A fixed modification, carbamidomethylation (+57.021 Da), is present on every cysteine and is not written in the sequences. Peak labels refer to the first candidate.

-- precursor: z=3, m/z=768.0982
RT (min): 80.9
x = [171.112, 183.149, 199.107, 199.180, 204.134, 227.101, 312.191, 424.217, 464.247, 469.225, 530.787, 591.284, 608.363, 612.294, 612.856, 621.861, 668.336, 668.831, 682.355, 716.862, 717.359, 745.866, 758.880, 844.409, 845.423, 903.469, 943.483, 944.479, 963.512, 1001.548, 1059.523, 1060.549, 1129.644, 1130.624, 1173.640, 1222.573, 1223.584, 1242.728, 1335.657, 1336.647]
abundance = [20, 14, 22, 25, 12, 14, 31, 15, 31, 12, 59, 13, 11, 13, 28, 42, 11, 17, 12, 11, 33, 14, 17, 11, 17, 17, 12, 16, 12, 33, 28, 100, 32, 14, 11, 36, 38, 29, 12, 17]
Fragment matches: 199.107: int PE-CO, 199.180: a2, 204.134: y2, 227.101: int PE, 464.247: y4, 469.225: int LPEE, 530.787: y9 2+, 612.856: b11-H2O 2+, 621.861: b11 2+, 963.512: y8, 1001.548: b9, 1060.549: y9, 1129.644: b10, 1173.640: y10, 1242.728: b11
Call: LIFGRGEVEKLPEEIKPYGK [probable, 90%]
Formula: C107H172N26O30; Share of listed intensity explained: 51%; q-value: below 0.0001; Protein's organism: Bacillus atrophaeus; Precursor neutral mass: 2301.273 Da; Stretches of unproven order: L1-E9, E13-K16, P17-Y18, G19-K20

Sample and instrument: The specimen is from Bacillus atrophaeus ATCC 9372. The sample: strain: ATCC 9372; material: spores; extract: SDS-PAGE single band, trypsin digest. The peptides result from digestion with trypsin. Source instrument: Q Exactive HF.